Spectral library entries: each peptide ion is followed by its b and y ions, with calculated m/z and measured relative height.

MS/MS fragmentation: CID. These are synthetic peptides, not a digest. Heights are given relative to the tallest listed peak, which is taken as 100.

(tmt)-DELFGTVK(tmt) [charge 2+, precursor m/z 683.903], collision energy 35
317.210 2 y4++
345.197 84 b1
376.276 90 y1
390.744 1 y5++
447.287 7 y6++
474.240 79 b2
475.344 41 y2
511.808 5 y7++
576.392 30 y3
587.324 77 b3
633.413 100 y4
734.392 54 b4
780.482 93 y5
791.414 23 b5
892.461 33 b6
893.566 67 y6
991.530 28 b7
1022.608 39 y7

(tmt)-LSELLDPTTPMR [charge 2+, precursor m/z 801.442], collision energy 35
343.254 3 b1
403.212 2 y3
430.286 2 b2
559.329 6 b3
672.413 6 b4
702.360 100 y6
785.497 8 b5
817.387 2 y7
900.524 95 b6
930.471 1 y8
1043.555 2 y9
1199.672 1 b9
1259.630 3 y11
1427.765 1 b11

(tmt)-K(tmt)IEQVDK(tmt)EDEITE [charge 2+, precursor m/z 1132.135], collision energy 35
586.358 3 b6++
587.428 6 b1
700.512 4 b2
764.987 6 b7++
829.555 21 b3
887.022 100 b9++
951.543 43 b10++
957.613 7 b4
1008.085 31 b11++
1056.682 5 b5
1058.609 11 b12++
1092.562 33 y7
1171.709 44 b6
1207.589 4 y8
1306.658 2 y9
1434.716 3 y10
1563.759 3 y11
1676.843 4 y12

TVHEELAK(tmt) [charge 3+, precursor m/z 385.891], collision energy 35
169.595 1 b3++
201.123 2 b2
224.160 23 y2++
280.702 5 y3++
298.637 3 b5++
338.182 5 b3
345.223 2 y4++
355.179 35 b6++
376.276 100 y1
390.698 1 b7++
447.313 47 y2
467.225 1 b4
478.274 7 y6++
527.808 1 y7++
560.397 1 y3
596.267 11 b5
709.352 14 b6